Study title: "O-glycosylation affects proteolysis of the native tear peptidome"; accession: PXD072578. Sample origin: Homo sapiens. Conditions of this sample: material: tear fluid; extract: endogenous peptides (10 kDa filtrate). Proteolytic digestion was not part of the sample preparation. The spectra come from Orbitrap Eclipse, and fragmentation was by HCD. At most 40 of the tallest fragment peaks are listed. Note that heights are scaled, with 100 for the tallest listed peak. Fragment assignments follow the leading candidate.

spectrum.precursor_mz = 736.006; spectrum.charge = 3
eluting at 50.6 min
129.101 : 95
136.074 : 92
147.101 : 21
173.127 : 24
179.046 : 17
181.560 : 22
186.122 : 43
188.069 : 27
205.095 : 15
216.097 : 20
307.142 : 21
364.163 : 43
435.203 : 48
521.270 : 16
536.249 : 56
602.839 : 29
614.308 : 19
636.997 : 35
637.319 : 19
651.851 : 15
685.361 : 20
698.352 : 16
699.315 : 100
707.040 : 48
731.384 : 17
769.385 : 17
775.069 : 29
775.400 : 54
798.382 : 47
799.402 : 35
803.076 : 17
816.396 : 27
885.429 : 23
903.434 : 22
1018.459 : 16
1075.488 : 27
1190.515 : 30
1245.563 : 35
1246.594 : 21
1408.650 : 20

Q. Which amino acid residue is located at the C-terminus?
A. That is cysteine (C).

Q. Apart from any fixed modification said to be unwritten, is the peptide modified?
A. Yes. The peptide carries the following: carbamidomethylation on C21.

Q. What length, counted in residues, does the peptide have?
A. 21 amino acid residues.

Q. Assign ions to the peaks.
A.
  179.046 y1+
  307.142 y2+
  364.163 y3+
  435.203 y4+
  536.249 y5+
  699.315 y6+
  798.382 y7+
  1018.459 y9+
  1075.488 y10+
  1190.515 y11+
  614.308 b6+
  685.361 b7+
  816.396 b8+
  903.434 b9+
  1245.563 b13+
  1408.650 b14+
  885.429 b9-H2O+
  186.122 internal KG
  136.074 imm Y

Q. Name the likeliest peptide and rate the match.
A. {"LKGEADAMSLDGGYVYTAGKC[Carbamidomethyl]": 0.99}

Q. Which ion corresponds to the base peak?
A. At m/z 699.315 the ion is y6+, which denotes the last 6 residues (YTAGKC), charge 1+.

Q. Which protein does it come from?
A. Lactotransferrin (LTF, P02788), residues 404 to 424.

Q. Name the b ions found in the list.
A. b6, b7, b8, b9, b13 and b14.

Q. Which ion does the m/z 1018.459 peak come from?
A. It is y9+ at m/z 1018.459: the last 9 residues (GYVYTAGKC), charge 1+.